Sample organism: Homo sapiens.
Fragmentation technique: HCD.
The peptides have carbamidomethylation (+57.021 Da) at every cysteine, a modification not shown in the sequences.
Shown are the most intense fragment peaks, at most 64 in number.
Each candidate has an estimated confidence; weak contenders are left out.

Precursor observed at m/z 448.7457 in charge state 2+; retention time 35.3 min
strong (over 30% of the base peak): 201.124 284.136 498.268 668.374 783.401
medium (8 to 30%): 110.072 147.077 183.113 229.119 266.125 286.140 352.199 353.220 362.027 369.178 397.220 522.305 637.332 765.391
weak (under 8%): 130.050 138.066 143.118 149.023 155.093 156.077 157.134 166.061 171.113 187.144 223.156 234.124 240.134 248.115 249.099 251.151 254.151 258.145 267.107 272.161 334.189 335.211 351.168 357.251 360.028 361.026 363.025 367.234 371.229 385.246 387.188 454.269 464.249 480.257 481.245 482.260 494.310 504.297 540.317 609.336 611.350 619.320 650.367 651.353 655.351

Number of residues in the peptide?
Number of residues: 8.

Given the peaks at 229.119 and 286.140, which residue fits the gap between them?
A gap of 57.021 fits glycine (G), residue mass 57.021.

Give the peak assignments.
y1+: 147.077
y2+: 284.136
y3+: 397.220
y4+: 498.268
y5+: 611.350
y6+: 668.374
y7+: 783.401
b2+: 229.119
b3+: 286.140
y1-NH3+: 130.050
y2-H2O+: 266.125
y2-NH3+: 267.107
y4-H2O+: 480.257
y4-NH3+: 481.245
y6-H2O+: 650.367
y6-NH3+: 651.353
y7-H2O+: 765.391
b5-H2O+: 482.260
a2+: 201.124
a3+: 258.145
int. GI-CO: 143.118
int. GI: 171.113
int. IH-CO: 223.156
int. IH: 251.151
int. GIT-H2O: 254.151
int. GIT: 272.161
int. TIH-H2O: 334.189
int. TIH: 352.199
int. GITI: 385.246
int. DGIT: 387.188
H immonium: 110.072

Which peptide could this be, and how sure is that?
IDGITIHQ
Confidence in the match: 0.99

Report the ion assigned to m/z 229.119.
That peak, m/z 229.119, is b2+: the first 2 residues (ID), charge 1+.